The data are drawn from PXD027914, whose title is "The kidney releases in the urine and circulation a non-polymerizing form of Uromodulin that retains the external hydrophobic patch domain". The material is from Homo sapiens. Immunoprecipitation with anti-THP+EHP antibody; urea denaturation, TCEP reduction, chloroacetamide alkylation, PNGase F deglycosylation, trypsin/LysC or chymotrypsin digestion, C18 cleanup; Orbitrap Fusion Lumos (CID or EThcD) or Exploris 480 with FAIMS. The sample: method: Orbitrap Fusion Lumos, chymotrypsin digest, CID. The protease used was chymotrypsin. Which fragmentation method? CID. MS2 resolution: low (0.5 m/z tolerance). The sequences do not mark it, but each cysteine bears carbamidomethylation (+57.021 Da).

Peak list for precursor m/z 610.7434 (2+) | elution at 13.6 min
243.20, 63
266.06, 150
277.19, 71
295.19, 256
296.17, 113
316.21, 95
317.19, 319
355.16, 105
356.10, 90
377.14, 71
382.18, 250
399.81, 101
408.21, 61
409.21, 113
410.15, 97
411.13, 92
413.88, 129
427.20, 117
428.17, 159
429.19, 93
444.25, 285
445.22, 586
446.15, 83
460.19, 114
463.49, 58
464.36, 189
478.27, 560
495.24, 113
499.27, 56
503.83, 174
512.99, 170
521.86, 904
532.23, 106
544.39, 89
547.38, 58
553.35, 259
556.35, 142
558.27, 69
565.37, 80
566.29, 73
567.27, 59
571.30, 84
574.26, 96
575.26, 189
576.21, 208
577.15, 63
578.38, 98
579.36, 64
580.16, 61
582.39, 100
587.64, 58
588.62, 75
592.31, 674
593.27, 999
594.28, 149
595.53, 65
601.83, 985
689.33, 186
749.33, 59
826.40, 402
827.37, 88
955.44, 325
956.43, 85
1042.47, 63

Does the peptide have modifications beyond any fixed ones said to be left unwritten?
None to report.

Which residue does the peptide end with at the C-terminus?
Cysteine, i.e. C.

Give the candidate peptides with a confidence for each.
DVTRGCHESC
ID confidence: 0.99

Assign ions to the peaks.
266.06,y2
532.23,y4
749.33,y6
503.83,y8²⁺
553.35,y9²⁺
316.21,b3
689.33,b6
826.40,b7
413.88,b7²⁺
955.44,b8
478.27,b8²⁺
1042.47,b9
521.86,b9²⁺
377.14,y3-H2O
444.25,a4 or y7-H2O²⁺
601.83,parent-H2O²⁺
827.37,b7+i
956.43,b8+i

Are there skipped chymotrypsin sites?
None present.

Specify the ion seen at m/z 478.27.
m/z 478.27: b8²⁺, the first 8 residues (DVTRGCHE), charge 2+.